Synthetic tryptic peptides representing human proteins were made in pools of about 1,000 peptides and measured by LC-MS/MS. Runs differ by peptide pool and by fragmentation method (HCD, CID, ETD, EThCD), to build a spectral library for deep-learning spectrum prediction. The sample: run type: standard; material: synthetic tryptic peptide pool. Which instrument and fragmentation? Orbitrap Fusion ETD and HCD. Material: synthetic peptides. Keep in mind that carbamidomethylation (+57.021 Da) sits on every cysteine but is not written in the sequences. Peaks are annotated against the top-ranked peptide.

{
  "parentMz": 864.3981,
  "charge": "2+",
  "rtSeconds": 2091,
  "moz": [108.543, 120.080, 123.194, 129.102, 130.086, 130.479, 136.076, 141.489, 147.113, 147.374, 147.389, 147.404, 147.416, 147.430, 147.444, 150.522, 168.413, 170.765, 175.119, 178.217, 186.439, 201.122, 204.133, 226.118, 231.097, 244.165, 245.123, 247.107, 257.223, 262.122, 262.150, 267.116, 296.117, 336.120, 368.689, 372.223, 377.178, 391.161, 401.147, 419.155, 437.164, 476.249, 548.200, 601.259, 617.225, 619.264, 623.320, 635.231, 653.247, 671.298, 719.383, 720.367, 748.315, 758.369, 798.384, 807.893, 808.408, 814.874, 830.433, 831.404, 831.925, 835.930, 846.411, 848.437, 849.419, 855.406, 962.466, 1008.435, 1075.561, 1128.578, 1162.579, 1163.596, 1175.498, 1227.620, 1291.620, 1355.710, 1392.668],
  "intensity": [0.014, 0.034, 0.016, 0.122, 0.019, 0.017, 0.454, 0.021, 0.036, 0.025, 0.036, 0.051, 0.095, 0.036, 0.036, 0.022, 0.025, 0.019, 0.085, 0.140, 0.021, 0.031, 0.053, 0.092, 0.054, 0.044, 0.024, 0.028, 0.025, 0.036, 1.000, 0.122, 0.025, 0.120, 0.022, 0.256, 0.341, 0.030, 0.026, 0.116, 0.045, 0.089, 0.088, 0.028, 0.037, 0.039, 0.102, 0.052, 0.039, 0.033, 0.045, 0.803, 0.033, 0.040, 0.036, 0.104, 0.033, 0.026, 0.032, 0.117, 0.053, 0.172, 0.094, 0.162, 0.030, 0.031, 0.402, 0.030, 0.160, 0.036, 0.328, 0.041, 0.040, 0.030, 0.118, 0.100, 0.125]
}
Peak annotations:
- imm(F), 120.080
- imm(Y), 136.076
- y1, 175.119
- int. SL, 201.122
- int. QP, 226.118
- int. TE, 231.097
- y2-NH3, 245.123
- y2, 262.150
- b3, 336.120
- y3, 377.178
- b4-H2O, 419.155
- b4, 437.164
- y4, 476.249
- b5-H2O, 548.200
- y5, 623.320
- b6-H2O, 635.231
- b6, 653.247
- y6, 720.367
- b7-H2O, 748.315
- y14-NH3++, 798.384
- y7-H2O, 830.433
- y7-NH3, 831.404
- y7, 848.437
- p-H2O++, 855.406
- y8, 962.466
- b9, 1008.435
- y9, 1075.561
- y10, 1162.579
- y10 isotope, 1163.596
- y11, 1291.620
- y12, 1392.668
What it could be:
- DGYTESLNQPFVN(deam)SR | 99%
Matched intensity: 69%
Bond coverage: 12 of 14
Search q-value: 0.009
Stretches of unproven order: D1-Y3